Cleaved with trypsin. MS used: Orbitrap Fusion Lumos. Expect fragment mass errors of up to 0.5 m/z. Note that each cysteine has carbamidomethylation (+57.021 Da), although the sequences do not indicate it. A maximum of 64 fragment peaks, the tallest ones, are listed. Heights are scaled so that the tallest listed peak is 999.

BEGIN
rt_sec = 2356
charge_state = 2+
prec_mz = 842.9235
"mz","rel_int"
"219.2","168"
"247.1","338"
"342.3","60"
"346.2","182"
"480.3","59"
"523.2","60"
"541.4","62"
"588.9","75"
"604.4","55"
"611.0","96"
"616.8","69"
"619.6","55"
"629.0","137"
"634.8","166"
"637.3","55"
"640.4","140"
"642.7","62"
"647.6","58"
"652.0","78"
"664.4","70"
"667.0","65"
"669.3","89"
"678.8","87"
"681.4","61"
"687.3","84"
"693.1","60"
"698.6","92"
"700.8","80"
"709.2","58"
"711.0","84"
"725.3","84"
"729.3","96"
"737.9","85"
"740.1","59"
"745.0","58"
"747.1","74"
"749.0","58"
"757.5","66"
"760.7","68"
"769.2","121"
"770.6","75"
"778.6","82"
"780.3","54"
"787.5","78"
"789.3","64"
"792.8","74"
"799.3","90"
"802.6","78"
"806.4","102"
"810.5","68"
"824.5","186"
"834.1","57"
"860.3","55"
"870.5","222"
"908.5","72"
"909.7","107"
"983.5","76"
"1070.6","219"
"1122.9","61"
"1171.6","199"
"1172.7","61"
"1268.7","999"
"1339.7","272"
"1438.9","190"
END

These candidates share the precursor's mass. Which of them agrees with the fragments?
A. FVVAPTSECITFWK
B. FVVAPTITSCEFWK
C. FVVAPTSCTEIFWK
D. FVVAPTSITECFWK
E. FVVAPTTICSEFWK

Result: D, FVVAPTSITECFWK.

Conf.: high, 99%
Peak labels: y10+ 1268.7, b2+ 247.1, y11+ 1339.7, y6+ 870.5, y8+ 1070.6, y9+ 1171.6, y12+ 1438.9, b3+ 346.2, a2+ 219.2, y10++ 634.8, y4+ 640.4, y12-H2O++ 711.0, a8+ 787.5, y7+ 983.5, y9+ 13C 1172.7, y3+ 480.3, parent-H2O++ 834.1